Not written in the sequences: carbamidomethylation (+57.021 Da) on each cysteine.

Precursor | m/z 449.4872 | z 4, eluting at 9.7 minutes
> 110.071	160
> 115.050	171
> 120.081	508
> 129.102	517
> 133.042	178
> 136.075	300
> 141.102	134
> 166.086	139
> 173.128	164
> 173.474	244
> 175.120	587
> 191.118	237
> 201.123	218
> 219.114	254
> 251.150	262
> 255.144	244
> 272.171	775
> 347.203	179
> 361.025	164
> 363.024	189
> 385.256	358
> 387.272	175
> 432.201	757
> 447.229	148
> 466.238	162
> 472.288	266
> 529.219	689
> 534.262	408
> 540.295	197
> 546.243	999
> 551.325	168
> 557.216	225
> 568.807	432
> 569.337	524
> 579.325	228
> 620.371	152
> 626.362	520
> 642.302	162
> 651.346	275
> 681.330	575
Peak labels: 546.243 -> y4, 272.171 -> y2, 432.201 -> y3, 529.219 -> y4-NH3, 175.120 -> y1, 568.807 -> b9^2, 255.144 -> y2-NH3, 579.325 -> b5, 133.042 -> immonium C(cam), 551.325 -> a5, 642.302 -> y5-NH3, 466.238 -> b4, 110.071 -> immonium H
Likeliest peptide: AKEHLK(+114.04)SLDINCPR (very likely)
Modifications: a diglycine remnant of ubiquitin on K6; Precursor error: -0.5 ppm; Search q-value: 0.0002; From protein: Cytochrome P450 2E1 (Cyp2e1, Q05421); Residues: 250-263; Protein's organism: Mus musculus; Precursor neutral mass: 1793.920 Da

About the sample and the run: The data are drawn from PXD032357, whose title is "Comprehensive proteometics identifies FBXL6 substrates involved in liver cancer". Sample species: Mus musculus. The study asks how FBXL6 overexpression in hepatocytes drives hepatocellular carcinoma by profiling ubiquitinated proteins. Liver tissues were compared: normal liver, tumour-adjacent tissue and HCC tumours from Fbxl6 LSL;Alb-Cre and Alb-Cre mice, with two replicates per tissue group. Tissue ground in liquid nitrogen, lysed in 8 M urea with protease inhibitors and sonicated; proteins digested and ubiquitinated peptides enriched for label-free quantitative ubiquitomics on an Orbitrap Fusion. Conditions of this sample: material: liver tissue; health: tumour-adjacent tissue. The protease here was trypsin. Fragmentation by HCD; spectra measured on Orbitrap Fusion.